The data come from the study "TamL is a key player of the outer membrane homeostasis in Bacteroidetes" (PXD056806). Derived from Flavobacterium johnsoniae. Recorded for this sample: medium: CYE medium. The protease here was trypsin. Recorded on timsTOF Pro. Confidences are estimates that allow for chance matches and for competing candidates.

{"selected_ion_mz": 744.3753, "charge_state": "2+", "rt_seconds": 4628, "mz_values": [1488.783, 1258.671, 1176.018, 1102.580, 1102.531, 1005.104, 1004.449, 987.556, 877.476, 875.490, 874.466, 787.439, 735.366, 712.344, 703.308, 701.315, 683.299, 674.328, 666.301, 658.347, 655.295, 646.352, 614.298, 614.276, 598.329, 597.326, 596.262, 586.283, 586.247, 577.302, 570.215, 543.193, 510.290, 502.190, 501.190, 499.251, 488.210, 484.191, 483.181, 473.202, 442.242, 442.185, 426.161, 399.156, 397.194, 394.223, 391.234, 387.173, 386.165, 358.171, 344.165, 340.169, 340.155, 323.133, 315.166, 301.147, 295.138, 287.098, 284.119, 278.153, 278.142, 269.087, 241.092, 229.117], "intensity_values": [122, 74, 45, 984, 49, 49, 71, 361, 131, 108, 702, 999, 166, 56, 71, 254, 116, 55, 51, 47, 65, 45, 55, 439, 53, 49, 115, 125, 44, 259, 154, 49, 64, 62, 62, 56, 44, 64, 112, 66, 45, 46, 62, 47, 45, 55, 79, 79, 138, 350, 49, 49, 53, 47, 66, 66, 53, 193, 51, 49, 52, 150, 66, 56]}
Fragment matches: 278.153 y2 +MK; 391.234 y3 +L; 577.302 y5 +AD; 787.439 y7 +PI; 394.223 y7^2; 874.466 y8 +S; 987.556 y9 +L; 1102.580 y10 +D; 1258.671 y12 +GV; 658.347 y13^2 +G; 287.098 b4; 386.165 b5 +V; 501.190 b6 +D; 614.276 b7 +L; 701.315 b8 +S; 269.087 b4-H2O; 483.181 b6-H2O; 596.262 b7-H2O; 683.299 b8-H2O; 358.171 a5; 473.202 a6; 586.283 a7; 735.366 precursor-H2O^2; 229.117 int DL; 510.290 int PIADL
Peptide matches:
1) GDGGVDLSPIADLMK [0.99]
Modified residues: none; Precursor mass error: +1.5 ppm; Bonds covered: 10 of 14; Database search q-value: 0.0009; Measured neutral mass: 1486.736 Da; Specificity: one end was not made by the enzyme